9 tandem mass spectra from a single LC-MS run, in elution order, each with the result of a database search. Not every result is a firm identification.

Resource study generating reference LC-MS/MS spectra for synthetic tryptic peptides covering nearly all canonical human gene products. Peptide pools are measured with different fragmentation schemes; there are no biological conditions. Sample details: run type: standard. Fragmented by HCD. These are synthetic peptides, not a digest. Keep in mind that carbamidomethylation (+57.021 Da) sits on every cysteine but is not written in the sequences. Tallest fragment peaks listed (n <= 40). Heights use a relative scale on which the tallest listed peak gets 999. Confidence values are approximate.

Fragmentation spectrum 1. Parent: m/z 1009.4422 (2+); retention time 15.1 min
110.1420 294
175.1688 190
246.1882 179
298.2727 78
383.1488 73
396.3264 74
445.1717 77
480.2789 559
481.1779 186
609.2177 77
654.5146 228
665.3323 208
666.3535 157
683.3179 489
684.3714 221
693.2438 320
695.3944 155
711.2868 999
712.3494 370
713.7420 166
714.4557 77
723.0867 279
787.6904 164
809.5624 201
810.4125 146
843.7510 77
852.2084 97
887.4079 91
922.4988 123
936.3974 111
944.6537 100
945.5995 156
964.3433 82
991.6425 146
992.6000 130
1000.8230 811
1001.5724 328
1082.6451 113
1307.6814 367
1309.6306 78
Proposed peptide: EGEEEHPQCLNSQPHAR
Probability: 60%
Alternative assignments: another sequence or form, 40%
Assignments:
* 922.4988 = y8
* 936.3974 = y16-NH3²⁺
* 693.2438 = b6-H2O

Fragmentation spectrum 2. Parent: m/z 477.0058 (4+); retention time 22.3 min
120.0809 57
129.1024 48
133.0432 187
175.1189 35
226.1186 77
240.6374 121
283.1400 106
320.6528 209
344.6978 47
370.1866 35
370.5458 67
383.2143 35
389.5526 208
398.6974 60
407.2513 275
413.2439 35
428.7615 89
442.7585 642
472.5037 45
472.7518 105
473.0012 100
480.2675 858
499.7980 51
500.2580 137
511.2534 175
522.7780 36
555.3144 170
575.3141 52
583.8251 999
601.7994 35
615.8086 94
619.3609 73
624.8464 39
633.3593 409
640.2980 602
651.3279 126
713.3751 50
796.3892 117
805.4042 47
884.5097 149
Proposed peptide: RLHPPSPVPQGVCPAHR
Probability: 99%
Assignments:
* 175.1189 = y1 +R
* 383.2143 = y3 +AH
* 480.2675 = y4 +P
* 240.6374 = y4²⁺
* 640.2980 = y5 +C
* 320.6528 = y5²⁺
* 370.1866 = y6²⁺ +V
* 796.3892 = y7 +G
* 398.6974 = y7²⁺
* 511.2534 = y9²⁺ +PQ
* 500.2580 = y14³⁺
* 407.2513 = b3 +RLH
* 344.6978 = b6²⁺ +PPS
* 884.5097 = b8 +PV
* 442.7585 = b8²⁺
* 555.3144 = b10²⁺ +PQ
* 370.5458 = b10³⁺
* 583.8251 = b11²⁺ +G
* 389.5526 = b11³⁺
* 633.3593 = b12²⁺ +V
* 713.3751 = b13²⁺ +C
* 575.3141 = b11-NH3²⁺
* 624.8464 = b12-NH3²⁺
* 472.5037 = precursor-H2O⁴⁺
* 472.7518 = precursor-NH3⁴⁺
* 226.1186 = internal PQ
* 283.1400 = internal PQG
* 133.0432 = imm(C(cam))
* 473.0012 = precursor-NH3⁴⁺ isotope

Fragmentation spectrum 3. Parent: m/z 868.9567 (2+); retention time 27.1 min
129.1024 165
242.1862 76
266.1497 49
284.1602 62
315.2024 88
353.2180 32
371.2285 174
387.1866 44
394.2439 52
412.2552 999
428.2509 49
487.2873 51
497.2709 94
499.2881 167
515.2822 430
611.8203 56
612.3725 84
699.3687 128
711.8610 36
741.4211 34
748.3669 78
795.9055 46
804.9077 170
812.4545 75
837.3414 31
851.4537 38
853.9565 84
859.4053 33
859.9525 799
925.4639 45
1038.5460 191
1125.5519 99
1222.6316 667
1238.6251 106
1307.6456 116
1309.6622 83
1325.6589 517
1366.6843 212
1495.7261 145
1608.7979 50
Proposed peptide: KLEGSPSPEAELSPPAK
Probability: 99%
Assignments:
* 315.2024 = y3 +PAK
* 412.2552 = y4 +P
* 499.2881 = y5 +S
* 612.3725 = y6 +L
* 741.4211 = y7 +E
* 812.4545 = y8 +A
* 1038.5460 = y10 +PE
* 1222.6316 = y12 +PS
* 611.8203 = y12²⁺
* 1309.6622 = y13 +S
* 1366.6843 = y14 +G
* 1495.7261 = y15 +E
* 748.3669 = y15²⁺
* 1608.7979 = y16 +L
* 804.9077 = y16²⁺
* 242.1862 = b2 +KL
* 371.2285 = b3 +E
* 428.2509 = b4 +G
* 515.2822 = b5 +S
* 699.3687 = b7 +PS
* 925.4639 = b9 +PE
* 1125.5519 = b11 +AE
* 1238.6251 = b12 +L
* 1325.6589 = b13 +S
* 711.8610 = b14²⁺ +P
* 795.9055 = b16²⁺ +PA
* 129.1024 = y1-H2O
* 394.2439 = y4-H2O
* 353.2180 = b3-H2O
* 497.2709 = b5-H2O
* 1307.6456 = b13-H2O
* 487.2873 = a5
* 859.9525 = precursor-H2O²⁺
* 266.1497 = internal PPA
* 387.1866 = internal LEGS

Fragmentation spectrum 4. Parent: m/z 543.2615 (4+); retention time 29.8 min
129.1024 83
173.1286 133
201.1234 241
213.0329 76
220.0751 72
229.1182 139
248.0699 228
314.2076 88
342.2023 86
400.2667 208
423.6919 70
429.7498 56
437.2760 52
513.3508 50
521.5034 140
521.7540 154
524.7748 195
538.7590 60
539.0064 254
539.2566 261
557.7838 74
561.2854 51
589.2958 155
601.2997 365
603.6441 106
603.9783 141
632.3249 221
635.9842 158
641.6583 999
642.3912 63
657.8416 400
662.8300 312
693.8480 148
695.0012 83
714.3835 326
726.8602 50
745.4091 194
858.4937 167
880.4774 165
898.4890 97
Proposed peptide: SCNDKLQFEYNEEIPKR
Probability: 99%
Assignments:
* 400.2667 = y3 +PKR
* 513.3508 = y4 +I
* 642.3912 = y5 +E
* 524.7748 = y8²⁺ +YNE
* 589.2958 = y9²⁺ +E
* 662.8300 = y10²⁺ +F
* 726.8602 = y11²⁺ +Q
* 603.6441 = y14³⁺ +DKL
* 641.6583 = y15³⁺ +N
* 695.0012 = y16³⁺ +C
* 521.5034 = y16⁴⁺
* 248.0699 = b2 +SC
* 423.6919 = b7²⁺
* 220.0751 = a2
* 538.7590 = precursor-H2O⁴⁺
* 539.0064 = precursor-NH3⁴⁺
* 521.7540 = y16⁴⁺ isotope
* 539.2566 = precursor-NH3⁴⁺ isotope
* 603.9783 = y14³⁺ isotope

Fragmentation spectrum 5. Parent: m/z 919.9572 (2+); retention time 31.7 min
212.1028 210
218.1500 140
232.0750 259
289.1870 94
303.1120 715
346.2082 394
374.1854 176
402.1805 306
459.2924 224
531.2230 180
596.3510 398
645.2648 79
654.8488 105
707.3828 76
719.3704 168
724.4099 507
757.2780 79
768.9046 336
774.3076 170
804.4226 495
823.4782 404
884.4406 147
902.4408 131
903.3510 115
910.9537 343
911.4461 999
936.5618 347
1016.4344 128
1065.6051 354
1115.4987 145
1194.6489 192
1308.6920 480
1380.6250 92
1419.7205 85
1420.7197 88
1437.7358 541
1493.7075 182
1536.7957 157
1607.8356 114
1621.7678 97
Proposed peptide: ACAVENEELVQHLGAAK
Probability: 99%
Assignments:
* 218.1500 = y2 +AK
* 289.1870 = y3 +A
* 346.2082 = y4 +G
* 459.2924 = y5 +L
* 596.3510 = y6 +H
* 724.4099 = y7 +Q
* 823.4782 = y8 +V
* 936.5618 = y9 +L
* 1065.6051 = y10 +E
* 1194.6489 = y11 +E
* 1308.6920 = y12 +N
* 654.8488 = y12²⁺
* 1437.7358 = y13 +E
* 719.3704 = y13²⁺
* 1536.7957 = y14 +V
* 768.9046 = y14²⁺
* 1607.8356 = y15 +A
* 804.4226 = y15²⁺
* 884.4406 = y16²⁺ +C
* 232.0750 = b2 +AC
* 303.1120 = b3 +A
* 402.1805 = b4 +V
* 531.2230 = b5 +E
* 645.2648 = b6 +N
* 774.3076 = b7 +E
* 903.3510 = b8 +E
* 1016.4344 = b9 +L
* 1115.4987 = b10 +V
* 1380.6250 = b12 +QH
* 1493.7075 = b13 +L
* 1621.7678 = b15 +GA
* 707.3828 = y7-NH3
* 1419.7205 = y13-H2O
* 757.2780 = b7-NH3
* 374.1854 = a4
* 910.9537 = precursor-H2O²⁺
* 911.4461 = precursor-NH3²⁺
* 1420.7197 = y13-H2O isotope

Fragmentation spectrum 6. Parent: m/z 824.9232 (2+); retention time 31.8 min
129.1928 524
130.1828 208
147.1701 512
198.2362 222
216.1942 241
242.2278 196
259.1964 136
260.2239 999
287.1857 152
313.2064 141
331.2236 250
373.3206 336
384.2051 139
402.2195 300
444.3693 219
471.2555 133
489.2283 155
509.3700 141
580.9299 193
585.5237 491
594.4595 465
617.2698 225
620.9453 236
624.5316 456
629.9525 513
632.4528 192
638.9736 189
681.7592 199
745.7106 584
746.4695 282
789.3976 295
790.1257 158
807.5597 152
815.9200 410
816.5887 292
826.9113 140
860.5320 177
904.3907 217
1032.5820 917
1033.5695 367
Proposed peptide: ASGADSKGDDLSTAILK
Probability: 60%
Alternative assignments: another sequence or form, 40%
Assignments:
* 789.3976 = y16²⁺
* 815.9200 = precursor-H2O²⁺

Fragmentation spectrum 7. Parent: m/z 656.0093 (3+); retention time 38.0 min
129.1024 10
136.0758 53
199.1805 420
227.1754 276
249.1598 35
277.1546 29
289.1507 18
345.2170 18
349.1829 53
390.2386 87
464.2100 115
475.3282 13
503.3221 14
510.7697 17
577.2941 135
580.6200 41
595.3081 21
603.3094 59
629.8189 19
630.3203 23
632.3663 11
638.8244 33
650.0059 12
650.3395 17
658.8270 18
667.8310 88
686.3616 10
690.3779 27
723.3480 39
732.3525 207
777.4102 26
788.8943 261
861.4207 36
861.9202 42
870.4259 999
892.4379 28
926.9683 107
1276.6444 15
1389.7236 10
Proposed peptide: LLYLEEGQKDSLIDSSR
Probability: 99%
Assignments:
* 349.1829 = y3 +SSR
* 464.2100 = y4 +D
* 577.2941 = y5 +I
* 289.1507 = y5²⁺
* 690.3779 = y6 +L
* 777.4102 = y7 +S
* 892.4379 = y8 +D
* 510.7697 = y9²⁺ +K
* 603.3094 = y11²⁺ +GQ
* 667.8310 = y12²⁺ +E
* 732.3525 = y13²⁺ +E
* 788.8943 = y14²⁺ +L
* 870.4259 = y15²⁺ +Y
* 580.6200 = y15³⁺
* 926.9683 = y16²⁺ +L
* 227.1754 = b2 +LL
* 390.2386 = b3 +Y
* 503.3221 = b4 +L
* 632.3663 = b5 +E
* 595.3081 = b10²⁺
* 1276.6444 = b11 +S
* 638.8244 = b11²⁺
* 1389.7236 = b12 +L
* 658.8270 = y12-H2O²⁺
* 723.3480 = y13-H2O²⁺
* 861.4207 = y15-H2O²⁺
* 861.9202 = y15-NH3²⁺
* 629.8189 = b11-H2O²⁺
* 686.3616 = b12-H2O²⁺
* 199.1805 = a2
* 475.3282 = a4
* 650.0059 = precursor-H2O³⁺
* 650.3395 = precursor-NH3³⁺
* 249.1598 = internal LY-CO
* 277.1546 = internal LY
* 136.0758 = imm(Y)
* 630.3203 = b11-H2O²⁺ isotope

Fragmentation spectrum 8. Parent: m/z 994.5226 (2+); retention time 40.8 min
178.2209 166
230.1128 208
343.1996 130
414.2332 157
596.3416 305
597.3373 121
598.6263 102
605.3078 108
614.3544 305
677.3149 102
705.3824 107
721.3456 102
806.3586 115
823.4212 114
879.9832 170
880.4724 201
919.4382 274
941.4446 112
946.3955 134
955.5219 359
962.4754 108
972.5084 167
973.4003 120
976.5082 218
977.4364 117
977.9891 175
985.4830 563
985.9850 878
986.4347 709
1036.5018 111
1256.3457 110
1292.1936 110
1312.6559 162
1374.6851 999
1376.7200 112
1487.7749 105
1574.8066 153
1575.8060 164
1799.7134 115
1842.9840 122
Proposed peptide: TQLASLPQIIEEEKTCK
Probability: 90%
Assignments:
* 1036.5018 = y8
* 1374.6851 = y11 +PQI
* 1487.7749 = y12 +L
* 1574.8066 = y13 +S
* 823.4212 = y14²⁺ +A
* 879.9832 = y15²⁺ +L
* 230.1128 = b2 +TQ
* 343.1996 = b3 +L
* 414.2332 = b4 +A
* 614.3544 = b6 +SL
* 596.3416 = b6-H2O
* 1575.8060 = y13 isotope

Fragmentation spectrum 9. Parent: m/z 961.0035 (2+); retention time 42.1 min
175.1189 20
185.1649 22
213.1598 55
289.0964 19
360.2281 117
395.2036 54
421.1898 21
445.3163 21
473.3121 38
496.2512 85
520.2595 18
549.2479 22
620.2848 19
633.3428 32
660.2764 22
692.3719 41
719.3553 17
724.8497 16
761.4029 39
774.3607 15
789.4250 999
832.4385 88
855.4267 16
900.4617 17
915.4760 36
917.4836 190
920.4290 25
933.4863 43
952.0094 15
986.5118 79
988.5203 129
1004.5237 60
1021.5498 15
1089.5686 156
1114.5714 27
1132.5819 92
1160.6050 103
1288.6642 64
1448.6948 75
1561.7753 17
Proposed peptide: VIFLCQATAQPPVTGYR
Probability: 99%
Assignments:
* 175.1189 = y1 +R
* 395.2036 = y3 +GY
* 496.2512 = y4 +T
* 692.3719 = y6 +PV
* 789.4250 = y7 +P
* 917.4836 = y8 +Q
* 988.5203 = y9 +A
* 1089.5686 = y10 +T
* 1160.6050 = y11 +A
* 1288.6642 = y12 +Q
* 1448.6948 = y13 +C
* 724.8497 = y13²⁺
* 1561.7753 = y14 +L
* 213.1598 = b2 +VI
* 360.2281 = b3 +F
* 473.3121 = b4 +L
* 633.3428 = b5 +C
* 761.4029 = b6 +Q
* 832.4385 = b7 +A
* 933.4863 = b8 +T
* 1004.5237 = b9 +A
* 1132.5819 = b10 +Q
* 900.4617 = y8-NH3
* 915.4760 = b8-H2O
* 986.5118 = b9-H2O
* 1114.5714 = b10-H2O
* 185.1649 = a2
* 445.3163 = a4
* 289.0964 = internal CQ
* 421.1898 = internal FLC
* 549.2479 = internal FLCQ